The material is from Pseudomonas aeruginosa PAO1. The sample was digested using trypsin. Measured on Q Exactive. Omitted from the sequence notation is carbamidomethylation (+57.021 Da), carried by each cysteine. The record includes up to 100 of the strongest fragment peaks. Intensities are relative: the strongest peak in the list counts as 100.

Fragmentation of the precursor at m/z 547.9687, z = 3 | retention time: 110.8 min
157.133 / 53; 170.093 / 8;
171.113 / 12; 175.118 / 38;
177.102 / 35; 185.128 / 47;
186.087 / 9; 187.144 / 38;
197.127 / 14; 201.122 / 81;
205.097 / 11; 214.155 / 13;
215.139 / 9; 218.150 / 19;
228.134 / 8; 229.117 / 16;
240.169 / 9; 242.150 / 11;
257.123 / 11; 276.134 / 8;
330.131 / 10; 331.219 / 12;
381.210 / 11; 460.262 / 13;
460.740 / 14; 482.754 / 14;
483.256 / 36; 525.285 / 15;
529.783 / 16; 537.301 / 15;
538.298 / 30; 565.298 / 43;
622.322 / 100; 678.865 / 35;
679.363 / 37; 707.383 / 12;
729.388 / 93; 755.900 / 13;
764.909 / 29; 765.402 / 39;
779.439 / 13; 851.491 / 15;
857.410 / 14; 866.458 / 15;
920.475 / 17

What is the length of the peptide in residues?
The peptide has 15 residues.

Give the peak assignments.
- 175.118: y(1)
- 331.219: y(2)
- 460.262: y(3)
- 529.783: y(9)++
- 565.298: y(10)++
- 622.322: y(11)++
- 678.865: y(12)++
- 729.388: y(13)++
- 764.909: y(14)++
- 185.128: b(2)
- 857.410: y(7)-NH3
- 755.900: y(14)-H2O++
- 157.133: a(2)
- 171.113: internal-AV
- 186.087: internal-NA
- 187.144: internal-TL-CO
- 197.127: internal-TL-H2O
- 201.122: internal-VE-CO
- 215.139: internal-TL
- 228.134: internal-LN
- 229.117: internal-VE
- 257.123: internal-NAA
- 679.363: y(12)++ iso1

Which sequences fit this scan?
LATLNAALAVEDERR (prob. 99%)

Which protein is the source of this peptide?
6-phosphogluconolactonase (pgl, Q9X2N2), residues 207 to 221.

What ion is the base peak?
You are looking at y(11)++ at m/z 622.322, which corresponds to the last 11 residues (NAALAVEDERR), charge 2+.

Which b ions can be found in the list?
b2.

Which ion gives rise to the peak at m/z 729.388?
The peak at m/z 729.388 is assigned to y(13)++, which represents the last 13 residues (TLNAALAVEDERR), charge 2+.